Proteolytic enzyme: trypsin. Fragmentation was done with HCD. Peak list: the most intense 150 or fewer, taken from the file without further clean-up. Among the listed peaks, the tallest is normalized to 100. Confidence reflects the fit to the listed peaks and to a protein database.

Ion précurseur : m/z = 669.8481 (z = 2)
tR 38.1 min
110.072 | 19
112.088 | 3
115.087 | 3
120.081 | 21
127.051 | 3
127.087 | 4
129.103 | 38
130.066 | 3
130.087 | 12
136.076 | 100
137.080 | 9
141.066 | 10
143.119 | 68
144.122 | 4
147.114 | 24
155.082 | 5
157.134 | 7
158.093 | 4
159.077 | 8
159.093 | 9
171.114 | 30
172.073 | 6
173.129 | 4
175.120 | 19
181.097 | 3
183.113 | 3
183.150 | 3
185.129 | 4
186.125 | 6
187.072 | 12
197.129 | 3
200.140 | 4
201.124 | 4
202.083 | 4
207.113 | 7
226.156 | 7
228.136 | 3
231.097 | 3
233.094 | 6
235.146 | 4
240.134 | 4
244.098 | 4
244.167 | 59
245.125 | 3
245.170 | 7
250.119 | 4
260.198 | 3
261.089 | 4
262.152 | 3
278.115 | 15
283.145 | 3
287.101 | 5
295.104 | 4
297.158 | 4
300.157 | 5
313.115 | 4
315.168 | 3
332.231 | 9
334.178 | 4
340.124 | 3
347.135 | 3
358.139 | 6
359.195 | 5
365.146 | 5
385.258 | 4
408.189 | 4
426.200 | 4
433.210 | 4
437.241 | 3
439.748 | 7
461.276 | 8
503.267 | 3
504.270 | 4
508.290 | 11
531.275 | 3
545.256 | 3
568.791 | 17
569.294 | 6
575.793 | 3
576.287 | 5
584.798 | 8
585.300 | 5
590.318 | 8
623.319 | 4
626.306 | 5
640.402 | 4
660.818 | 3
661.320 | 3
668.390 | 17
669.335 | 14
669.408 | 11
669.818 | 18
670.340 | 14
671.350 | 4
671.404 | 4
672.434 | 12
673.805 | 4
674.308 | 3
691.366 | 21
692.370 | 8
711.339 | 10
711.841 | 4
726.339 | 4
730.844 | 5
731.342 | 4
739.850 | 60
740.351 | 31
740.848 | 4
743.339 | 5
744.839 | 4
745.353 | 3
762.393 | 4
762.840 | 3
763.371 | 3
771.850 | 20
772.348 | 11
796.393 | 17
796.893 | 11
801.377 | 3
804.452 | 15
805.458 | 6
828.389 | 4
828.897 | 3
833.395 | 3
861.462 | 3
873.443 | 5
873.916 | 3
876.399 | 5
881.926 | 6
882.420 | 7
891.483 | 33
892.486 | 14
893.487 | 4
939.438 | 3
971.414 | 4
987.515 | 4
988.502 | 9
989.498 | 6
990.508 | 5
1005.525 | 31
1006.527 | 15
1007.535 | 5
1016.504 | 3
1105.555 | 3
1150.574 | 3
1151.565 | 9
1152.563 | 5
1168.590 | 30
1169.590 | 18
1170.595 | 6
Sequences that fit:
1. AVYNSLTEEGKK (0.99)
Modifications: none
Molecular formula: C58H95N15O21
Monoisotopic mass: 1337.6827 Da
Mass error: -0.8 ppm
Intensity explained: 48%
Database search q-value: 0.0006
Measured neutral mass: 1337.682 Da
Termini: one end was not made by the enzyme
Order taken from the database: A1-V2, G10-K11
Peak identities: 147.114: y(1), 332.231: y(3), 461.276: y(4), 590.318: y(5), 691.366: y(6), 804.452: y(7), 891.483: y(8), 1005.525: y(9), 503.267: y(9)^2+, 1168.590: y(10), 584.798: y(10)^2+, 171.114: b(2), 334.178: b(3), 129.103: y(1)-18, 130.087: y(1)-17, 437.241: y(8)-18^2+, 987.515: y(9)-18, 988.502: y(9)-17, 1150.574: y(10)-18, 1151.565: y(10)-17, 575.793: y(10)-18^2+, 576.287: y(10)-17^2+, 143.119: a(2), 159.077: EG-28 internal, 173.129: SL-28 internal, 183.113: SL-18 internal, 186.125: GK internal, 187.072: EG internal, 201.124: SL internal, 202.083: NS internal, 231.097: TE internal, 250.119: YN-28 internal, 278.115: YN internal, 297.158: NSL-18 internal, 315.168: NSL internal, 347.135: YNS-18 internal, 365.146: YNS internal, 136.076: immonium Y, 137.080: immonium Y 13C, 144.122: a(2) 13C, 585.300: y(10)^2+ 13C, 692.370: y(6) 13C, 805.458: y(7) 13C, 892.486: y(8) 13C, 893.487: y(8) 13C2, 989.498: y(9)-17 13C, 990.508: y(9)-17 13C2, 1006.527: y(9) 13C, 1007.535: y(9) 13C2, 1152.563: y(10)-17 13C, 1169.590: y(10) 13C, 1170.595: y(10) 13C2